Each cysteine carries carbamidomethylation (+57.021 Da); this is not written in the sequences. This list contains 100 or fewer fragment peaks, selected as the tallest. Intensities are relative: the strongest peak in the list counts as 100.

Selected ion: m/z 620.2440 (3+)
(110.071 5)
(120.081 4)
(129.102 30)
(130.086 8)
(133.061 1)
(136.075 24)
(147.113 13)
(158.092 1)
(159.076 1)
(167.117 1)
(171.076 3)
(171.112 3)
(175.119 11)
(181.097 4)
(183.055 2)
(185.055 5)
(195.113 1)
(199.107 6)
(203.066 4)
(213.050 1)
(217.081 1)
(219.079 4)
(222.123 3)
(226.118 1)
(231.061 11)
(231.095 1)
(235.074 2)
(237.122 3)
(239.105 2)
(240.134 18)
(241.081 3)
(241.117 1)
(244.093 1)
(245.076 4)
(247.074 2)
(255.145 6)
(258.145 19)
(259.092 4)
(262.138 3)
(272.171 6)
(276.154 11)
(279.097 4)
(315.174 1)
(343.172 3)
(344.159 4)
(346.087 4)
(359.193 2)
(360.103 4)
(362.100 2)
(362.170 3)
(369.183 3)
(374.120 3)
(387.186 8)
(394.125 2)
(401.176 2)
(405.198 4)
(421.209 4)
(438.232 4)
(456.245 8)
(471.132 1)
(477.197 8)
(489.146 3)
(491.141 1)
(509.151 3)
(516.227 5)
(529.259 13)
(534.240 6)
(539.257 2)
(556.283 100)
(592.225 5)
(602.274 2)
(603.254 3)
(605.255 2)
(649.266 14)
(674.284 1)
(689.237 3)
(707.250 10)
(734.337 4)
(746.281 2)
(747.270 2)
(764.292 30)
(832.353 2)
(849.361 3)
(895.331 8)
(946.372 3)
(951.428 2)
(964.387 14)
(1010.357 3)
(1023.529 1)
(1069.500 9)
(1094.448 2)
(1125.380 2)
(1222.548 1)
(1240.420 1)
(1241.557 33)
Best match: KEPTYDDDMDDEEEK - confident
Elemental formula: C75H111N17O36S
Calculated monoisotopic mass: 1857.7098 Da
Precursor mass error: +0.2 ppm
Matched intensity: 49%
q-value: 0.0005
Protein: DNA topoisomerase I (LOC118273729, A0A2H1WTL6)
Residues: 315-329
Organism: Spodoptera frugiperda
Measured neutral mass: 1857.710 Da
Stretches of unproven order: K1-E2, P3-T4
Annotation: y1-H2O (129.10); y1-NH3 (130.09); imm Y (136.08); y1 (147.11); b2-H2O (240.13); b2-NH3 (241.12); b2 (258.15); y2 (276.15); PTY-H2O internal (344.16); DDD internal (346.09); DDE internal (360.10); DDM internal (362.10); PTY internal (362.17); DEE internal (374.12); y3-H2O (387.19); YDD internal (394.13); y3 (405.20); b4-H2O (438.23); b4 (456.25); PTYD internal (477.20); DDEE internal (489.15); MDDE internal (491.14); YDDD internal (509.15); y4-H2O (516.23); y4 (534.24); PTYDD internal (592.23); y5 (649.27); PTYDDD internal (707.25); b6 (734.34); y6-H2O (746.28); y6-NH3 (747.27); y6 (764.29); b7 (849.36); y7 (895.33); b8-H2O (946.37); b8 (964.39); y8 (1010.36); y9 (1125.38); y10 (1240.42)

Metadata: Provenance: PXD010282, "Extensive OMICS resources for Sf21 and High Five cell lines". The study covers Spodoptera frugiperda and Trichoplusia ni. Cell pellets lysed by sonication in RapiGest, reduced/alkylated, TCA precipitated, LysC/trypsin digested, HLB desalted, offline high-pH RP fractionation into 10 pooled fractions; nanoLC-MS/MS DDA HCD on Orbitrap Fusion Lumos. Experimental condition: strain: Sf21; material: cells; extract: tryptic peptides, high pH reversed-phase prefractionated; method: MaxQuant Andromeda peak list, HCD FTMS. Protease used: trypsin. Fragment peaks have been charge-reduced to 1+ wherever their charge could be determined.